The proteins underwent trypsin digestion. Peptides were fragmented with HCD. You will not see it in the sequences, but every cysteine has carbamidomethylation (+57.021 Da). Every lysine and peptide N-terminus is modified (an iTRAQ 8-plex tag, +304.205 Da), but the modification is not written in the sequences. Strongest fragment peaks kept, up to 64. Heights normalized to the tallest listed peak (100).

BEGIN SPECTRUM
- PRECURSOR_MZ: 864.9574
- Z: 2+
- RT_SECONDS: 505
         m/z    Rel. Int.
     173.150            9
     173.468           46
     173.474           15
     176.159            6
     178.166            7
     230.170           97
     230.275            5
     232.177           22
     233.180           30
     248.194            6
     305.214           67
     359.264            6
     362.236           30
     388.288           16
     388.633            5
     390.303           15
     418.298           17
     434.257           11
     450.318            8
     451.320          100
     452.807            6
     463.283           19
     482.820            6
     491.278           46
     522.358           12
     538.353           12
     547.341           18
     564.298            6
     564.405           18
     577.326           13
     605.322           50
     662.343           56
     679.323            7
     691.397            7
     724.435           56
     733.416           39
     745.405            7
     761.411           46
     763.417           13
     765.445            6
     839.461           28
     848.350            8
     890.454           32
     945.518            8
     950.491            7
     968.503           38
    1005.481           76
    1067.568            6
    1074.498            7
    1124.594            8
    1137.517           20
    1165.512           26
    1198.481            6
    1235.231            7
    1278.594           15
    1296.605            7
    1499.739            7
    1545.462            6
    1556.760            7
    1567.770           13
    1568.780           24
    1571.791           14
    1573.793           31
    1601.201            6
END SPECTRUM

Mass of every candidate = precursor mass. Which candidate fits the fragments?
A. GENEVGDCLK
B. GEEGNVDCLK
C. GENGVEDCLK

C
b and y ion matches: 12 for A, 10 for B and 16 for C.

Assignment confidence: secure, 99%
Fragment assignments: [(451.320, "y1+"), (1005.481, "b7+"), (305.214, "tag ion"), (662.343, "b4+"), (724.435, "y3+"), (605.322, "b3+"), (761.411, "b5+"), (491.278, "b2+"), (733.416, "a5+"), (968.503, "y5+"), (890.454, "b6+"), (362.236, "b1+"), (839.461, "y4+"), (1165.512, "b8+"), (1137.517, "a8+"), (463.283, "a2+"), (564.405, "y2+"), (1278.594, "b9+"), (577.326, "a3+"), (1124.594, "y7+"), (950.491, "y5-H2O+"), (1067.568, "y6+")]